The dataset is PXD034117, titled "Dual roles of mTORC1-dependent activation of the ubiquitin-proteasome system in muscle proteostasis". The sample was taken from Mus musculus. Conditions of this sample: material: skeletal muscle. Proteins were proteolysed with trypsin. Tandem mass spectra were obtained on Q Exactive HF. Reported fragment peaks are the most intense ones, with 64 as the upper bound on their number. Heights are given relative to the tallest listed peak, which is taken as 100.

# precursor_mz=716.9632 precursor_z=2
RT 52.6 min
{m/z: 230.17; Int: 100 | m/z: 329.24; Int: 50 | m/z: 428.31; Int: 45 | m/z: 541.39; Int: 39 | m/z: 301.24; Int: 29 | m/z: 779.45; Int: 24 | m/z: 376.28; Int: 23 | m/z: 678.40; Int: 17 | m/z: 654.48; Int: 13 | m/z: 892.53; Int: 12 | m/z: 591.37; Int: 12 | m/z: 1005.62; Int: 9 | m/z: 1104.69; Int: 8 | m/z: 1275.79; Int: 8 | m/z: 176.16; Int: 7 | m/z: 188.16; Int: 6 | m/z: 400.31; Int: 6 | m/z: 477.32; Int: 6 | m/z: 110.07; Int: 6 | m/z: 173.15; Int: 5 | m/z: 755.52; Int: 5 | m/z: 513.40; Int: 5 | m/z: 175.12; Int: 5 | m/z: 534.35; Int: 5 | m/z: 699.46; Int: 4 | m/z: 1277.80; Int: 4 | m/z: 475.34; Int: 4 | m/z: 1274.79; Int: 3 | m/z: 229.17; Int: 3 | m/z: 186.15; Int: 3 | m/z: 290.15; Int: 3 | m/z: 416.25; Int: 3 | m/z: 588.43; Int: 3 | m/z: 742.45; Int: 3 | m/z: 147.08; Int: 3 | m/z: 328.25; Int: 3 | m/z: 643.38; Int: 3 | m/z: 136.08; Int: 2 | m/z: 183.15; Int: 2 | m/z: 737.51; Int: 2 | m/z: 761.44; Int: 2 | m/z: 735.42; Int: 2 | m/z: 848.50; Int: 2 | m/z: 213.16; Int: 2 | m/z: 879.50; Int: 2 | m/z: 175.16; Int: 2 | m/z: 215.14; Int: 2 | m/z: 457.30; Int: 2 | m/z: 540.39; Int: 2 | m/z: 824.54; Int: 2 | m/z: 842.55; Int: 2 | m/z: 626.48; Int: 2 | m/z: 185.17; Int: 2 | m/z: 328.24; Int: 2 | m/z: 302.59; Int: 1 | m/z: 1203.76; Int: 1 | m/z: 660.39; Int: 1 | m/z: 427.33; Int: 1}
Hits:
1. (tmt)-VVLITSGGTK(tmt), 0.99
Formula: C59[13C]8H119N13[15N]2O18 | Theoretical neutral mass: 1431.9067 Da | Mass error: +3.6 ppm | Cleavages seen: 9 of 9 | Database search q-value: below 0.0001 | Neutral mass: 1431.912 Da | Residues whose order the peaks leave open: none
Matched peaks: 185.17 [internal VL-CO], 213.16 [internal VL], 215.14 [internal IT], 230.17 [tag ion], 301.24 [a1], 329.24 [b1], 376.28 [y1], 400.31 [a2], 428.31 [b2], 477.32 [y2], 513.40 [a3], 534.35 [y3], 541.39 [b3], 591.37 [y4], 626.48 [a4], 654.48 [b4], 660.39 [y5-H2O], 678.40 [y5], 737.51 [b5-H2O], 755.52 [b5], 761.44 [y6-H2O], 779.45 [y6], 824.54 [b6-H2O], 842.55 [b6], 892.53 [y7], 1005.62 [y8], 1104.69 [y9]